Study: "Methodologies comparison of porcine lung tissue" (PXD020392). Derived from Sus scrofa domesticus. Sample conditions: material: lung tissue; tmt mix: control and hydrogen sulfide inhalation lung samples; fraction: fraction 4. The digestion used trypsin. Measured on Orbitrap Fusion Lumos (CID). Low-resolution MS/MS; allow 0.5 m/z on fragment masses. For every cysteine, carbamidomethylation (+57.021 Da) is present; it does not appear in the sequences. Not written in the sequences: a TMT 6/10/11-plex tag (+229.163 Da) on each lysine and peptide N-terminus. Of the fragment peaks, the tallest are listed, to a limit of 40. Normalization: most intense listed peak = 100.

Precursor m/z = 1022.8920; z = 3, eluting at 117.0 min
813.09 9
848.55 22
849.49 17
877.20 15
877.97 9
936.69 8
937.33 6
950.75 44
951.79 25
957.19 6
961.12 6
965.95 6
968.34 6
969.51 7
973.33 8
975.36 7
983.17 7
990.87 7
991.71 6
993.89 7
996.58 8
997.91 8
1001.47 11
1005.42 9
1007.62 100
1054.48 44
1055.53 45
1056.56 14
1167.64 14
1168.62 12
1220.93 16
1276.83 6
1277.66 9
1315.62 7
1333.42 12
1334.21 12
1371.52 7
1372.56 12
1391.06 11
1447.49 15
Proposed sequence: GHAAPILYSVWAEAGFLPEAELLNLR
Posterior probability: 90%
Close rivals: none found
Formula: C141[13C]4H221N34[15N]O38 | Monoisotopic mass: 3065.6541 Da | Share of listed intensity explained: 41% | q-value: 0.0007 | Precursor neutral mass: 3065.654 Da | Residues whose order the peaks leave open: H2-A14, E19-L22, N24-R26
Labelled peaks: b18(2+) = 1055.53, y9 = 1054.48, b16(2+) = 950.75, b14(2+) = 848.55, b15(2+) = 877.20, y10 = 1167.64, y10 13C = 1168.62, b23(2+) = 1333.42, y25(2+) = 1391.06, y23-H2O(2+) = 1277.66, b13(2+) or y15-H2O(2+) = 813.09, b22(2+) = 1276.83